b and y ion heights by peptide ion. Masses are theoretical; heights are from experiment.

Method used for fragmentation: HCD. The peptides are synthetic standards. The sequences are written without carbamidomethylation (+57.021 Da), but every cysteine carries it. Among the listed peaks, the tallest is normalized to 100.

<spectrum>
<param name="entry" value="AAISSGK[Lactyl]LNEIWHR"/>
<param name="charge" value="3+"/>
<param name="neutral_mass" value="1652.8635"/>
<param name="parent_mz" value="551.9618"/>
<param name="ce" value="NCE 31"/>
<peak_mz>143.081 175.119 249.632 256.166 306.174 312.178 343.198 370.696 400.729 484.259 487.251 498.257 584.317 611.341 612.828 656.344 687.367 699.860 740.383 740.384 756.402 800.451 854.427 967.511 1043.537 1167.627 1224.648 1311.680 1398.712</peak_mz>
<i>46 97 1 18 4 50 13 3 3 15 3 54 9 29 32 41 10 100 12 12 16 2 60 41 7 3 12 3 1</i>
<label>"b2" "y1" "y3²⁺" "b3" "y4²⁺" "y2" "b4" "y5²⁺" "b8²⁺" "y7²⁺" "b6" "y3" "y8²⁺" "y4" "y9²⁺" "y10²⁺" "b7" "y11²⁺" "b13²⁺" "y5" "y12²⁺" "b8" "y6" "y7" "b10" "y8" "y9" "y10" "y11"</label>
</spectrum>

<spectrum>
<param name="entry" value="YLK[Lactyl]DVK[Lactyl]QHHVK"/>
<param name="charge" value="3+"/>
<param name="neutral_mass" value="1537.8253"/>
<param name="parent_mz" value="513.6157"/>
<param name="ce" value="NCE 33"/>
<peak_mz>147.113 246.181 277.155 383.240 424.741 474.275 477.271 520.299 531.788 592.298 631.846 648.358 688.388 691.366 848.474 947.542 1019.541 1062.569</peak_mz>
<i>32 20 12 24 10 17 11 24 27 5 100 22 42 3 28 19 4 28</i>
<label>"y1" "y2" "b2" "y3" "y6²⁺" "y7²⁺" "b3" "y4" "y8²⁺" "b4" "y9²⁺" "y5" "y10²⁺" "b5" "y6" "y7" "b7" "y8"</label>
</spectrum>

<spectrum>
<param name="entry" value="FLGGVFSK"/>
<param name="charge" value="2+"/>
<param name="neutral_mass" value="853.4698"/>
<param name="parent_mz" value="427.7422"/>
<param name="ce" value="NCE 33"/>
<peak_mz>147.113 234.145 261.160 318.181 375.203 381.213 480.282 537.303 594.325 707.409</peak_mz>
<i>16 46 12 1 3 49 4 6 100 26</i>
<label>"y1" "y2" "b2" "b3" "b4" "y3" "y4" "y5" "y6" "y7"</label>
</spectrum>

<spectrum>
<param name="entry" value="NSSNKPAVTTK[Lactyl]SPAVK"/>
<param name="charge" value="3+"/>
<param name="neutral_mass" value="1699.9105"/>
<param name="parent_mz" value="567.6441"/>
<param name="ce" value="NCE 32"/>
<peak_mz>147.113 159.113 202.082 207.639 246.181 266.130 289.114 314.656 317.218 351.213 399.709 401.737 403.157 414.271 452.261 501.303 585.840 699.342 701.419 706.909 728.376 750.425 793.941 798.410 802.467 899.458 903.515 1000.506 1002.583 1073.620 1170.673 1287.654</peak_mz>
<i>100 11 55 3 14 3 5 2 9 19 2 8 16 53 25 79 19 17 52 19 8 18 6 9 58 2 53 6 3 2 19 5</i>
<label>"y1" "y3²⁺" "b2" "y4²⁺" "y2" "b5²⁺" "b3" "b6²⁺" "y3" "y6²⁺" "b8²⁺" "y7²⁺" "b4" "y4" "y8²⁺" "y5" "y11²⁺" "b7" "y6" "y13²⁺" "b14²⁺" "y14²⁺" "y15²⁺" "b8" "y7" "b9" "y8" "b10" "y9" "y10" "y11" "b12"</label>
</spectrum>

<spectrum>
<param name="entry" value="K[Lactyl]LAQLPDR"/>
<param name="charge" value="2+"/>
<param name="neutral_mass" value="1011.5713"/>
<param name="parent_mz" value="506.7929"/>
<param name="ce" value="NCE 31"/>
<peak_mz>175.119 257.155 290.146 314.207 314.674 350.193 385.245 387.199 500.283 513.303 626.387 628.341 699.378 812.462</peak_mz>
<i>52 2 2 18 1 1 17 27 17 3 3 24 100 33</i>
<label>"y1" "b4²⁺" "y2" "b2" "y5²⁺" "y6²⁺" "b3" "y3" "y4" "b4" "b5" "y5" "y6" "y7"</label>
</spectrum>

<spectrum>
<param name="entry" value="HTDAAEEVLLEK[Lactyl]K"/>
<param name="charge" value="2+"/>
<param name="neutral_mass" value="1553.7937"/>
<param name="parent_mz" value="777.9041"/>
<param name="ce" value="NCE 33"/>
<peak_mz>147.113 239.114 347.229 354.141 425.178 427.188 476.271 496.215 589.356 625.258 702.440 754.300 801.508 853.369 930.551 966.453 1059.593 1079.537 1130.630 1201.667 1208.579 1316.694 1417.742</peak_mz>
<i>32 50 100 19 15 14 29 12 28 13 17 21 12 40 10 33 9 21 15 12 22 31 21</i>
<label>"y1" "b2" "y2" "b3" "b4" "b8²⁺" "y3" "b5" "y4" "b6" "y5" "b7" "y6" "b8" "y7" "b9" "y8" "b10" "y9" "y10" "b11" "y11" "y12"</label>
</spectrum>

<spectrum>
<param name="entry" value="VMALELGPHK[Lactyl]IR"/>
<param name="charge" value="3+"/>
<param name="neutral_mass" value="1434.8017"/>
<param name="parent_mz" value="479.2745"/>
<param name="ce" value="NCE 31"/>
<peak_mz>175.119 231.116 288.203 302.153 313.193 361.719 390.230 415.237 446.772 488.319 511.293 567.835 603.354 625.378 668.874 722.431 779.452 892.536 1021.579</peak_mz>
<i>100 32 6 4 9 18 25 1 31 11 22 28 54 4 11 48 62 31 20</i>
<label>"y1" "b2" "y2" "b3" "y4²⁺" "y5²⁺" "y6²⁺" "b4" "y7²⁺" "y3" "y8²⁺" "y9²⁺" "y10²⁺" "y4" "y11²⁺" "y5" "y6" "y7" "y8"</label>
</spectrum>

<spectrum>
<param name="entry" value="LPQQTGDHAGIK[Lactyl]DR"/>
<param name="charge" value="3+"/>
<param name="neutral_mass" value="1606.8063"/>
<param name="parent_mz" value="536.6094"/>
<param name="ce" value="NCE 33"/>
<peak_mz>175.119 211.144 290.146 339.203 366.206 434.735 439.212 467.261 474.730 490.262 492.249 503.241 520.760 571.283 603.346 635.313 660.367 699.342 731.405 740.357 747.868 868.464 983.490 1005.475 1040.512 1141.560 1269.618</peak_mz>
<i>30 10 6 3 2 23 13 2 1 22 3 3 10 33 14 21 100 23 62 11 39 20 5 2 13 18 5</i>
<label>"y1" "b2" "y2" "b3" "y6²⁺" "y7²⁺" "b8²⁺" "b4" "b9²⁺" "y3" "y8²⁺" "b10²⁺" "y9²⁺" "y10²⁺" "y4" "y11²⁺" "y5" "y12²⁺" "y6" "b7" "y13²⁺" "y7" "y8" "b10" "y9" "y10" "y11"</label>
</spectrum>

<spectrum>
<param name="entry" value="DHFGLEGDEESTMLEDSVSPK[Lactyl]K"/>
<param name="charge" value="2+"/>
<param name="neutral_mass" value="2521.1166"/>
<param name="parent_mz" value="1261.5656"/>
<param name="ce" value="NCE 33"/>
<peak_mz>147.113 253.093 347.229 400.162 444.282 457.183 531.314 570.267 699.310 717.414 832.441 871.358 961.484 1000.401 1074.568 1129.443 1205.608 1393.688 1823.822</peak_mz>
<i>5 90 25 48 100 29 52 19 13 22 12 14 7 8 10 14 11 8 8</i>
<label>"y1" "b2" "y2" "b3" "y3" "b4" "y4" "b5" "b6" "y6" "y7" "b8" "y8" "b9" "y9" "b10" "y10" "y12" "y16"</label>
</spectrum>

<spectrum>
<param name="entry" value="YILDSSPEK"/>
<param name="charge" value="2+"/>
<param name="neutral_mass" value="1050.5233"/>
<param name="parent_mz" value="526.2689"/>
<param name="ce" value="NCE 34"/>
<peak_mz>147.113 276.155 277.155 373.208 460.240 547.272 662.299 775.383 776.383 888.467</peak_mz>
<i>36 4 21 47 5 28 26 100 41 11</i>
<label>"y1" "y2" "b2" "y3" "y4" "y5" "y6" "y7" "b7" "y8"</label>
</spectrum>

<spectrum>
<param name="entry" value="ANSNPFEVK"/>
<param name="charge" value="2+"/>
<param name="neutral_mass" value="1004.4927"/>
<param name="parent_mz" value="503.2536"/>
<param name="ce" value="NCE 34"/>
<peak_mz>147.113 186.087 246.181 273.119 310.176 375.224 522.292 619.345 733.388 820.420 934.463</peak_mz>
<i>32 37 21 8 13 12 11 100 40 42 6</i>
<label>"y1" "b2" "y2" "b3" "y5²⁺" "y3" "y4" "y5" "y6" "y7" "y8"</label>
</spectrum>

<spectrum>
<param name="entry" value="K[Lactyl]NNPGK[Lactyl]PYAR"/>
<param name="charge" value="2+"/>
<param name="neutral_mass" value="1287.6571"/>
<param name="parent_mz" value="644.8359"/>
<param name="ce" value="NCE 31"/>
<peak_mz>175.119 246.156 315.166 353.698 382.208 429.209 430.735 487.756 506.272 526.262 544.778 583.283 706.388 763.410 783.400 860.462 880.452 974.505 1043.516 1088.548 1114.553</peak_mz>
<i>86 6 64 1 1 29 12 2 82 1 2 3 4 14 8 100 1 33 6 18 1</i>
<label>"y1" "y2" "b2" "y5²⁺" "y6²⁺" "b3" "y7²⁺" "y8²⁺" "y4" "b4" "y9²⁺" "b5" "y5" "y6" "b6" "y7" "b7" "y8" "b8" "y9" "b9"</label>
</spectrum>